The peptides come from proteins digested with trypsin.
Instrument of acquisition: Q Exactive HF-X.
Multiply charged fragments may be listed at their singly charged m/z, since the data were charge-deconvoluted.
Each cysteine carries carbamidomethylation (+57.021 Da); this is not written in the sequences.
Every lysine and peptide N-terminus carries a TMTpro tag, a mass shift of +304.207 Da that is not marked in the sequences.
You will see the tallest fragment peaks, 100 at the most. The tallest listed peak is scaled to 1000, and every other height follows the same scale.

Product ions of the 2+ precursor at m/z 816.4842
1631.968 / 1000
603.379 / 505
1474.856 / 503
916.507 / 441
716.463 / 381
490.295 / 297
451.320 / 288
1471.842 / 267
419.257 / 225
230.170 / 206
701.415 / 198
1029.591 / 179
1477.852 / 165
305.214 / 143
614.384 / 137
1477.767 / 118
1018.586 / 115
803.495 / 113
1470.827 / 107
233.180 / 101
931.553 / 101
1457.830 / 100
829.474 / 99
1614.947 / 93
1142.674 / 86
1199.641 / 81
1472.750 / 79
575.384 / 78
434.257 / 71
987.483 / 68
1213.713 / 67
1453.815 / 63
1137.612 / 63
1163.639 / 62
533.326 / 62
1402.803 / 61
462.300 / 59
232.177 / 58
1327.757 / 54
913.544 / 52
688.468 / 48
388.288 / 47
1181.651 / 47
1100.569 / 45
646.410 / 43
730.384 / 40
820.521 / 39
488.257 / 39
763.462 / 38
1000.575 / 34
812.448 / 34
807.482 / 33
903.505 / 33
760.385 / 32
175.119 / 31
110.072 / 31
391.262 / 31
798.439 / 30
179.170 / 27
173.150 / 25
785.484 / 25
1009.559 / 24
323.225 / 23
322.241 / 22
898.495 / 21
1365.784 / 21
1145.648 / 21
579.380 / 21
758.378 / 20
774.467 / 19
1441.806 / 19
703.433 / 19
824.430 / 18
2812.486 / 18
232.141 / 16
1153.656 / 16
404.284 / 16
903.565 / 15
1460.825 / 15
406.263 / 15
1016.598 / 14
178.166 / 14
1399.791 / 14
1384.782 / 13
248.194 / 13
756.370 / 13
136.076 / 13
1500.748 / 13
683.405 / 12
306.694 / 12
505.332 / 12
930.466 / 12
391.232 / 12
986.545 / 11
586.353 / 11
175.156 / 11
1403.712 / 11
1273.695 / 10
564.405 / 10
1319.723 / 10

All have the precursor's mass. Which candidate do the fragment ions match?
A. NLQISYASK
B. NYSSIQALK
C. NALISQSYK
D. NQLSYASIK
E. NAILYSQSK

C, that is, NALISQSYK. Matching the b and y ions to the spectrum gives 4 for A, 6 for B, 16 for C, 5 for D and 10 for E.

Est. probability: 0.99
Explained peaks: Imm-Y = 136.076, intact tag = 305.214, a(1) = 391.262, b(1) = 419.257, y(1) = 451.320, a(2) = 462.300, b(2) = 490.295, a(3) = 575.384, b(3)-NH3 = 586.353, b(3) = 603.379, y(2) = 614.384, y(3)-H2O = 683.405, a(4) = 688.468, y(3) = 701.415, b(4) = 716.463, b(5)-H2O = 785.484, b(5) = 803.495, precursor-H2O^2 = 807.482, y(4)-NH3 = 812.448, y(4) = 829.474, y(5)-H2O = 898.495, a(6) = 903.565, b(6)-H2O = 913.544, y(5) = 916.507, b(6) = 931.553, b(7)-H2O = 1000.575, b(7) = 1018.586, y(6) = 1029.591, y(7) = 1142.674, a(8) = 1153.656, b(8)-H2O = 1163.639, b(8) = 1181.651, y(8) = 1213.713, precursor = 1631.968